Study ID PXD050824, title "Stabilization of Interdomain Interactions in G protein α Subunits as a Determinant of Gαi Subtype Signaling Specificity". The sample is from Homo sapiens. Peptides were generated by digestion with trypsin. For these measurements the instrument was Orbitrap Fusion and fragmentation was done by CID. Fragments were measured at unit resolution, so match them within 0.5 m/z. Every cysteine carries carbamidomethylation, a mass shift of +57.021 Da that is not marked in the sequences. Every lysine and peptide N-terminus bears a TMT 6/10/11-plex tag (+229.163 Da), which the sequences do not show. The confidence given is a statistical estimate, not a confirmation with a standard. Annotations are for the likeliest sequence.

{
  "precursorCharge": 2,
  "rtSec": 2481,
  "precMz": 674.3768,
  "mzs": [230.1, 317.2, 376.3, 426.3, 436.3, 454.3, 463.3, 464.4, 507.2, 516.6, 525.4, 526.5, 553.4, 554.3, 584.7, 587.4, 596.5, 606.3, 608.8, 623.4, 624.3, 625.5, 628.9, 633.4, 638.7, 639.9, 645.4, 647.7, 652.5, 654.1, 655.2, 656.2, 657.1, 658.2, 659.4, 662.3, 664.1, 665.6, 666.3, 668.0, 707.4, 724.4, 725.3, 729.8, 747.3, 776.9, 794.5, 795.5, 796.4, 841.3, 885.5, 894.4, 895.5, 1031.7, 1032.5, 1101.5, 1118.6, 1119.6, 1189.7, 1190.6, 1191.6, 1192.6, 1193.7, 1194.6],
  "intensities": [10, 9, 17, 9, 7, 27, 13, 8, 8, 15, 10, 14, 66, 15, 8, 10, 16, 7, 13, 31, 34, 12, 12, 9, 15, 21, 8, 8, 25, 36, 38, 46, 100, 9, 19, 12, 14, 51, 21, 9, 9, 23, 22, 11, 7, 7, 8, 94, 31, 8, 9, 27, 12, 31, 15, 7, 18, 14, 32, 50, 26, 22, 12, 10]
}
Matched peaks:
  376.3 y1+ +K
  463.3 y2+ +S
  623.4 y3+ +C
  724.4 y4+ +T
  795.5 y5+ +A
  894.4 y6+ +V
  1031.7 y7+ +H
  516.6 y7++
  317.2 b1+ +S
  454.3 b2+ +H
  553.4 b3+ +V
  624.3 b4+ +A
  885.5 b6+ +TC
  436.3 b2-H2O+
  426.3 a2+
  525.4 a3+
  707.4 b5-H2O+ or y4-NH3+
  665.6 parent-H2O++
  554.3 b3+ 13C
  625.5 b4+ 13C
  796.4 y5+ 13C
  895.5 y6+ 13C
  1032.5 y7+ 13C
Candidate: SHVATCSK - 99%
Mods: only the fixed ones
Monoisotopic mass: 1346.7382 Da
Precursor mass error: +0.6 ppm
Share of listed intensity explained: 43%
From protein: E3 ubiquitin-protein ligase RNF114 (RNF114, Q9Y508)
Protein positions: 105-112
Measured neutral mass: 1346.739 Da
Stretches of unproven order: none